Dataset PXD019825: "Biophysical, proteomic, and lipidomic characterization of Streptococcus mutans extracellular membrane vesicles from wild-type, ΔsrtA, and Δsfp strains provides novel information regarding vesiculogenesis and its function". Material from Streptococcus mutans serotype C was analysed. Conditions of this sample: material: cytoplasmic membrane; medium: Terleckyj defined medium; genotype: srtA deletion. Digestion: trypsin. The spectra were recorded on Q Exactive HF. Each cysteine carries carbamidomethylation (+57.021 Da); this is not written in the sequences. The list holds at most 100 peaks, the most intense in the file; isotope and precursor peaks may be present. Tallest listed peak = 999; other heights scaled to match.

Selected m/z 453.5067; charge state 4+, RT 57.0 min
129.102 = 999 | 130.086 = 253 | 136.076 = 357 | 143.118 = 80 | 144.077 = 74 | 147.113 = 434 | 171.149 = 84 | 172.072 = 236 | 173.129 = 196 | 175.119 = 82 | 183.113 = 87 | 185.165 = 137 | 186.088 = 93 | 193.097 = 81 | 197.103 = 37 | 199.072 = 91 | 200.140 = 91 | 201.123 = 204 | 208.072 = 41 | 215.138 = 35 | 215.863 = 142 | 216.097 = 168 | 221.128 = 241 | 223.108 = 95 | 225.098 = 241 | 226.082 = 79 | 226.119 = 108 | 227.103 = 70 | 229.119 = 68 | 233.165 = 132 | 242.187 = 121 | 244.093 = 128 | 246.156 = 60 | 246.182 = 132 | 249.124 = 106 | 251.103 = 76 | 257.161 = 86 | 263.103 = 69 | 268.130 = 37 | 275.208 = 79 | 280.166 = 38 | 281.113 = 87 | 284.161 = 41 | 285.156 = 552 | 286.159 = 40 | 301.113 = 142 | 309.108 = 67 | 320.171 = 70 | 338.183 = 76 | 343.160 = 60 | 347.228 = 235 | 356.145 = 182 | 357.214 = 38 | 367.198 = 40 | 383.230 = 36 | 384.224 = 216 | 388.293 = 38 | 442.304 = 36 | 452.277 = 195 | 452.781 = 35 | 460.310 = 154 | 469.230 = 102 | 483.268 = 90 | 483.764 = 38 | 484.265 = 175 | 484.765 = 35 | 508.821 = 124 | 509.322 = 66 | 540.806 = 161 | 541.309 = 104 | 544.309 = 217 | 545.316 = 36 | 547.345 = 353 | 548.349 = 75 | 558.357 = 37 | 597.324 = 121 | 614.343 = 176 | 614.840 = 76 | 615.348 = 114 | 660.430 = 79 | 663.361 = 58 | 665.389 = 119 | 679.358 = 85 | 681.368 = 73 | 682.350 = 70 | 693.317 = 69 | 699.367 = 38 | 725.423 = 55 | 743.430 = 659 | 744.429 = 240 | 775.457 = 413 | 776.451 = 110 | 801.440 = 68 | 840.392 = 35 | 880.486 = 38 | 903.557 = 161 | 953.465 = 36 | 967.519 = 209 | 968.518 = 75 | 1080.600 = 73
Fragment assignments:
147.11  y1+
275.21  y2+
388.29  y3+
743.43  y6+
880.49  y7+
967.52  y8+
484.27  y8++
1080.60  y9+
540.81  y9++
614.34  y10++
172.07  b2+
285.16  b3+
384.22  b4+
129.10  y1-H2O+
130.09  y1-NH3+
725.42  y6-H2O+
268.13  b3-NH3+
367.20  b4-NH3+
144.08  a2+
257.16  a3+
320.17  int(ISH-H2O)
338.18  int(ISH)
356.15  int(PEE)
469.23  int(PEEL)
597.32  int(PEELK)
286.16  b3+ isotope
484.77  y8++ isotope
541.31  y9++ isotope
614.84  y10++ isotope
744.43  y6+ isotope
968.52  y8+ isotope
Potential peptides:
  NGIVVTFISHPEELKK - 99%
Mods: none | Formula: C83H135N21O24 | Precursor mass error: -0.7 ppm | Explained intensity: 43% | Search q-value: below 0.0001 | Protein match: DEAD/DEAH box helicase (IGS65_001650, A0AAX1K342) | Protein positions: 325-340 | Precursor neutral mass: 1809.998 Da | Residues whose order the peaks leave open: N1-G2, V5-T6, P11-E13
Another precursor seems to contribute: NEVLKDISLTVK, charge 3, m/z 453.60; its peaks: b2+ 244.09, y2+ 246.18, b3+ 343.16, y3+ 347.23, y4+ 460.31, y5+ 547.35, y6+ 660.43, b6+ 699.37, y7+ 775.46